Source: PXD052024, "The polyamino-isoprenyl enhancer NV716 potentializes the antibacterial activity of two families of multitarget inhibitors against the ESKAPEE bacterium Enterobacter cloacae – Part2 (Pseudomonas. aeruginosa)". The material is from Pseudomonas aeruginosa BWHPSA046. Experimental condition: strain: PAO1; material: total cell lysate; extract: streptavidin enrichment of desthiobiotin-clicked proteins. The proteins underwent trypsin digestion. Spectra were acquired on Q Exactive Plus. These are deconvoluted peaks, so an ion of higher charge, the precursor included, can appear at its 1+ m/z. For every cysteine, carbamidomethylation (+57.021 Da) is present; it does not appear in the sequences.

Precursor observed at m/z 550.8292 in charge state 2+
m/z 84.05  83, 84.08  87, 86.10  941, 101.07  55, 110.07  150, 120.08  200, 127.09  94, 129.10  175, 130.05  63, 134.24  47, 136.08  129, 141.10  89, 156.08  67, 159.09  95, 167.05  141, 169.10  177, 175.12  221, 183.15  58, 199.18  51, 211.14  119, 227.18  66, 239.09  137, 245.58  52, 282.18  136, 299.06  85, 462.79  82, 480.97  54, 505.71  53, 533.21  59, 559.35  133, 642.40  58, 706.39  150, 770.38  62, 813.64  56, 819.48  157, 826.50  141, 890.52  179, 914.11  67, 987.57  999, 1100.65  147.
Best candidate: LPALM[Oxidation]GTILR - 0.99
Precursor error: +1.4 ppm
Matched intensity: 62%
Precursor neutral mass: 1099.644 Da
Peak annotations: immonium L/I (86.10), internal-PA-CO (141.10), internal-PA (169.10), y1+ (175.12), a2+ (183.15), internal-IL-CO (199.18), b2+ (211.14), internal-IL (227.18), b3+ (282.18), y5+ (559.35), y6-CH4SO+ (642.40), y6+ (706.39), y7+ (819.48), y8+ (890.52), y9+ (987.57), precursor+ (1100.65)